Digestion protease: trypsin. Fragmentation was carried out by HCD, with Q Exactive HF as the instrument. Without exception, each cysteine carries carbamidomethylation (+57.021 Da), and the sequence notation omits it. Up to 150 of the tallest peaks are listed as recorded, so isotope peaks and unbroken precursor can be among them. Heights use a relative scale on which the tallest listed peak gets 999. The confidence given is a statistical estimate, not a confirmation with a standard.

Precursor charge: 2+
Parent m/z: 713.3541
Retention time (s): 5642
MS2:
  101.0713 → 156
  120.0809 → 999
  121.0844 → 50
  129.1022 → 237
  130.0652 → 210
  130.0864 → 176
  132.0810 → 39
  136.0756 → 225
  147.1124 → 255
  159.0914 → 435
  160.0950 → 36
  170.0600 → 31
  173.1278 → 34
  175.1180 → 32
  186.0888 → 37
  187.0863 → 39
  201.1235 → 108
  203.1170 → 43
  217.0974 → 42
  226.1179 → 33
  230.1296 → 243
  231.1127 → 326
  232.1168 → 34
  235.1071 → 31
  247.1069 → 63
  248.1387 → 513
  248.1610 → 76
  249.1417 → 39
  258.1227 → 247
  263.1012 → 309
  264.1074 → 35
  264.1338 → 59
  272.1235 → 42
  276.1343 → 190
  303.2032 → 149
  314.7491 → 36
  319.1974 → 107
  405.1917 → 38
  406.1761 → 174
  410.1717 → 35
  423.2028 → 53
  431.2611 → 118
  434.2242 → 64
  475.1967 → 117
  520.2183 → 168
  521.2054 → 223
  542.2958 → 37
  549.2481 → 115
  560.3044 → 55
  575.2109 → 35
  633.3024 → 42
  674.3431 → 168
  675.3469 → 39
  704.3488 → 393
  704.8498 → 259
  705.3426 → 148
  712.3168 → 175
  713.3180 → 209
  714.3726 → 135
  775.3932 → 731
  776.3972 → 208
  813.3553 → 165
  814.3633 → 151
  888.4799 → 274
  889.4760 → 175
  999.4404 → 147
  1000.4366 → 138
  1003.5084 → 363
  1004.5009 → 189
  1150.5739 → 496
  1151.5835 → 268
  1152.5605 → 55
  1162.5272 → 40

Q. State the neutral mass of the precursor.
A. 1424.694 Da, obtained as 2 × (m/z − 1.00728).

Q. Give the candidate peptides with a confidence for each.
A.
* QFFDITNEQGVK: very high, 99%

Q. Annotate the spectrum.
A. 101.07 [a1]; 120.08 [imm(F)]; 121.08 [imm(F) M+1]; 129.10 [y1-H2O]; 130.09 [y1-NH3]; 147.11 [y1]; 186.09 [QG internal]; 235.11 [FD-CO internal]; 248.14 [a2]; 249.14 [a2 M+1]; 258.12 [b2-H2O]; 263.10 [FD internal]; 264.11 [FD internal M+1]; 276.13 [b2]; 303.20 [y3]; 405.19 [b3-H2O]; 406.18 [b3-NH3]; 410.17 [FFD internal]; 423.20 [b3]; 431.26 [y4]; 520.22 [b4-H2O]; 521.21 [b4-NH3]; 542.30 [y5-H2O]; 560.30 [y5]; 633.30 [b5-H2O]; 674.34 [y6]; 675.35 [y6 M+1]; 704.35 [prec-H2O^2]; 704.85 [prec-H2O^2 M+1]; 775.39 [y7]; 776.40 [y7 M+1]; 888.48 [y8]; 889.48 [y8 M+1]; 1003.51 [y9]; 1150.57 [y10]; 1151.58 [y10 M+1]; 1162.53 [b10-H2O]

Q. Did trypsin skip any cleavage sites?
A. None.

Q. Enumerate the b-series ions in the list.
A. b2 and b3.